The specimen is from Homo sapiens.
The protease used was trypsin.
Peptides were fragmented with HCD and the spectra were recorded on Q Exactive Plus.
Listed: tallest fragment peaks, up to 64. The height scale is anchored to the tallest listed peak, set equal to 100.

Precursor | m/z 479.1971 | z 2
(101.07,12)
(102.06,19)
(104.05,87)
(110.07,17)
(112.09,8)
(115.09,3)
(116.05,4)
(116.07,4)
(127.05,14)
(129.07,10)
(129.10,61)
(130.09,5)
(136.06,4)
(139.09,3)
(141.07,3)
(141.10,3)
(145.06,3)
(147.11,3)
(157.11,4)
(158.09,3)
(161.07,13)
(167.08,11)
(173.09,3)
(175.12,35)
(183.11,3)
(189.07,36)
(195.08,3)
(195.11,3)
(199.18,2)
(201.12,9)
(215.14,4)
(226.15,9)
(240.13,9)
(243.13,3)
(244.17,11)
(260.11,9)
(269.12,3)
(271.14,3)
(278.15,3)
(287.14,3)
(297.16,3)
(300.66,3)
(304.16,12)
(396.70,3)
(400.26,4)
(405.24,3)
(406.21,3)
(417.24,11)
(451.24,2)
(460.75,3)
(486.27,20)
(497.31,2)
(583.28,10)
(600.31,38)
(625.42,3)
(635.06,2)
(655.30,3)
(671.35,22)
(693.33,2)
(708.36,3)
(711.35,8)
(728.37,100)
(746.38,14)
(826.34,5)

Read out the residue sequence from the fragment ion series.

Precursor (2+) at m/z 479.1971: neutral mass 956.380 Da.

y ions in order from the C-terminus, measured from water plus a proton (19.018):
y1 175.12: +156.10 = R
y2 304.16: +129.04 = E
y3 417.24: +113.08 = L/I
y(n) 826.34: +409.10 = an unassigned stretch
What is left from the last y ion to MH+: 131.05 = M

b ladder, read from the N-terminal end, beginning with a proton (1.007):
b2 189.07: +188.06 = a gap consistent with G + M, or S + T
b3 260.11: +71.04 = A

Across the two ladders, b 189.07 to the complement of y 826.34: 57.02 = G
Across the two ladders, b 260.11 to the complement of y 417.24: 281.04 = an unassigned stretch

Sequence with mass gaps: MGA<281.04>LER. L is written for L/I.

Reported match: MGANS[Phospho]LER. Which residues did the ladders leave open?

NS[Phospho] accounts for the 281.04 gap (calc. 281.041).
Its calculated mass is 956.379 Da, and the precursor gives 956.380.

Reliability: high
Marked peaks:
101.07	int GA-28
102.06	Imm-E
104.05	Imm-M
112.09	Imm-R-17
129.07	int GA
157.11	y1-18
158.09	y1-17
161.07	a2
175.12	y1
189.07	b2
215.14	int LE-28
243.13	int LE
260.11	b3
287.14	y2-17
300.66	y5-98^2+
304.16	y2
417.24	y3
486.27	y4-98
600.31	y5-98
671.35	y6-98
728.37	y7-98
826.34	y7